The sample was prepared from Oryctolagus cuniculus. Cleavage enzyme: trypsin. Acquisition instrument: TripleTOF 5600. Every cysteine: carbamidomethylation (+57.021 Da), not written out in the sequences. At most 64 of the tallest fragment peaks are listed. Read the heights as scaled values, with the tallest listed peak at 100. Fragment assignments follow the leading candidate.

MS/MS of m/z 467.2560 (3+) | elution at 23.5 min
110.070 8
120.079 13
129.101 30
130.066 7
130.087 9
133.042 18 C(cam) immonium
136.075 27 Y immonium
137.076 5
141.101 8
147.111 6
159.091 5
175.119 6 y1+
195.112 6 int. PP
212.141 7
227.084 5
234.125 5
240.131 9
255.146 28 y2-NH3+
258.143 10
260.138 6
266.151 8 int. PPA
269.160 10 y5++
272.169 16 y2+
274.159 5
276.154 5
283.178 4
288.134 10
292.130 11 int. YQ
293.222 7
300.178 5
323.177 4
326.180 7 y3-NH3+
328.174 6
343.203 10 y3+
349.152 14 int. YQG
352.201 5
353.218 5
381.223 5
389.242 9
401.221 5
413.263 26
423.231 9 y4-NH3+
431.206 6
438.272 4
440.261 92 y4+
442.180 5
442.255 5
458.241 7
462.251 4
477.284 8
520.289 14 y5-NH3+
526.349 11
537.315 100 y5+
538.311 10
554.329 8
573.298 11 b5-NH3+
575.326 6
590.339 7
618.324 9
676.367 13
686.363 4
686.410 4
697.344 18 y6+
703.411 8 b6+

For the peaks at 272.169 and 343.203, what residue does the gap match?
The gap equals 71.034 and corresponds to alanine (A), which has a residue mass of 71.037.

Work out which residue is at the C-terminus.
Arginine, i.e. R.

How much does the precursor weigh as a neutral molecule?
M = (m/z − 1.00728) × 3 = 1398.746 Da.

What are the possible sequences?
#1 LKYQGLCPPAPR (98%)

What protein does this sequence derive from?
Angiotensin-converting enzyme (ACE, P12822), residues 1099 to 1110.

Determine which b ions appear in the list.
b6.